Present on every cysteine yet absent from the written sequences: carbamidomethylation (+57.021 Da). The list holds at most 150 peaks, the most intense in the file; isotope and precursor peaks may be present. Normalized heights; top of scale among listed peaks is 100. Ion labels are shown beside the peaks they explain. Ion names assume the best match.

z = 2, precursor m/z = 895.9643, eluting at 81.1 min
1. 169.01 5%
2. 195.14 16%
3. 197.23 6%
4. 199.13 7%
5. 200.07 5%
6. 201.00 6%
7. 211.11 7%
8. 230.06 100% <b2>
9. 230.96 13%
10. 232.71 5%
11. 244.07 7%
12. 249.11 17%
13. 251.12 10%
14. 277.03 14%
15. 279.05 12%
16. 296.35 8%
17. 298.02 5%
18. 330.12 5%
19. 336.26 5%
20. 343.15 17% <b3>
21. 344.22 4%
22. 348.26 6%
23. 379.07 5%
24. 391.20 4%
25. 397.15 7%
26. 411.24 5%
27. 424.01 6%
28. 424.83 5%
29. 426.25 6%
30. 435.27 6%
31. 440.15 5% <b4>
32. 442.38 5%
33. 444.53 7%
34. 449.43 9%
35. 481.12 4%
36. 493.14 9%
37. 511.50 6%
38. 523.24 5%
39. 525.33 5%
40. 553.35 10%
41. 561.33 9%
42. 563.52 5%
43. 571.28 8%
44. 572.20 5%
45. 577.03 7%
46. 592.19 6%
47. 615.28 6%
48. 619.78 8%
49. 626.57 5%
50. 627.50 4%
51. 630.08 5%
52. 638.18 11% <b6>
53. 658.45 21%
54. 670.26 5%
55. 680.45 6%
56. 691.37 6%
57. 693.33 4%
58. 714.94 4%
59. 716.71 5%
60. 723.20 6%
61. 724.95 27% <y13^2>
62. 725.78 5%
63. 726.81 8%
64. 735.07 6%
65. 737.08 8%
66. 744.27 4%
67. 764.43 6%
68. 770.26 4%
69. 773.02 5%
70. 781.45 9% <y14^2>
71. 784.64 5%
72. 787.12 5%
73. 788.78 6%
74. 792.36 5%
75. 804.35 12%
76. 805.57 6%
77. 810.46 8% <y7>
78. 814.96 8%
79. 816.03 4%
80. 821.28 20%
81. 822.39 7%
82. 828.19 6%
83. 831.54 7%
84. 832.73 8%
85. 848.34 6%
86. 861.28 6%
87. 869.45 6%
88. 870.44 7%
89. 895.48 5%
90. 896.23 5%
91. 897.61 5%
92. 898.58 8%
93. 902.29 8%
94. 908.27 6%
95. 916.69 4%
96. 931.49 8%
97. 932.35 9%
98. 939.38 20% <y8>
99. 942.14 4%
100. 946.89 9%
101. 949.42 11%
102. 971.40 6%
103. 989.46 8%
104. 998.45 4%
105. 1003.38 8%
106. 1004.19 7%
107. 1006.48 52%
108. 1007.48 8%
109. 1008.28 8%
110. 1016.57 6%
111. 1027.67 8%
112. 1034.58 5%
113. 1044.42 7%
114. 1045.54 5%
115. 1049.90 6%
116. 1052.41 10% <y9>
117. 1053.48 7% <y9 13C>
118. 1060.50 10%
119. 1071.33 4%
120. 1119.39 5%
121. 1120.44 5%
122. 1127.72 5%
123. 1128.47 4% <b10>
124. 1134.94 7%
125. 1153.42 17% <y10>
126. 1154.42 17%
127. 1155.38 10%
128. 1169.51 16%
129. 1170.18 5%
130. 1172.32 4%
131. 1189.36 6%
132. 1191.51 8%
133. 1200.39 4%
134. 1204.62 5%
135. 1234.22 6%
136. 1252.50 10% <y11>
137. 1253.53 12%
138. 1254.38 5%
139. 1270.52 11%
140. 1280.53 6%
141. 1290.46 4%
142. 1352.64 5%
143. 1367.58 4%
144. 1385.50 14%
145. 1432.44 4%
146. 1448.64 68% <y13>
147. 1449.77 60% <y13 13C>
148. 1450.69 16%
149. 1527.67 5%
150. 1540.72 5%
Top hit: TQIPVVTLEFNDEGTK
Estimated confidence: 90%
Runners-up: nothing close
Molecular formula: C79H127N19O28; Precursor error: +2.4 ppm; Cleavages seen: 9 of 15; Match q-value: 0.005; Protein's organism: Filifactor alocis; Precursor neutral mass: 1789.914 Da

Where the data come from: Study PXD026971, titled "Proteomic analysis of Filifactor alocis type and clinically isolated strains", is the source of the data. The sample was taken from Filifactor alocis. The sample: material: cells; medium: fastidious anaerobe agar; time: 3 days; extract: tryptic digest (PreOmics iST). Protease: trypsin. Instrument used: Orbitrap Fusion. Fragmentation used: HCD. Fragment tolerance: 0.5 m/z.